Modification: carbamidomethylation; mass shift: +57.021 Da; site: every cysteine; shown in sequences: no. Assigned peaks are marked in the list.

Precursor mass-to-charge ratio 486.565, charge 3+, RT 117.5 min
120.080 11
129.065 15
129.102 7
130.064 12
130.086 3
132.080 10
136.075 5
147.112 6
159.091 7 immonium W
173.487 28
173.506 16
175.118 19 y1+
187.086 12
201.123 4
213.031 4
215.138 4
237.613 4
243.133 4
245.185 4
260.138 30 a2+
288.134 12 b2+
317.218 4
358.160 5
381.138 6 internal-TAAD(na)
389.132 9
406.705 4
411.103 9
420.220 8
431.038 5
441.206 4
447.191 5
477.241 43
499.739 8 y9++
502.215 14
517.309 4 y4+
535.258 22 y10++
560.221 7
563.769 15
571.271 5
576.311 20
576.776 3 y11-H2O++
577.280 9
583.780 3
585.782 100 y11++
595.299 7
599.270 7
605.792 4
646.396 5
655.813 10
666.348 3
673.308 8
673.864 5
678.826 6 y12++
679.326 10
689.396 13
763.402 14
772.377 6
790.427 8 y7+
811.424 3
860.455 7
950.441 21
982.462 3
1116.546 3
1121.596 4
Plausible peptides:
1) TWTAADMAAQITR and a sodium ion in place of a proton (+21.982 Da), position not fixed by the fragments (0.90)
Measured neutral mass: 1456.673 Da

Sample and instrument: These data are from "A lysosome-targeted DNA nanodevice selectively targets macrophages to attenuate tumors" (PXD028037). Species: Mus musculus. The protein sample was treated with trypsin for digestion. Run on Orbitrap Fusion Lumos, fragmented with HCD.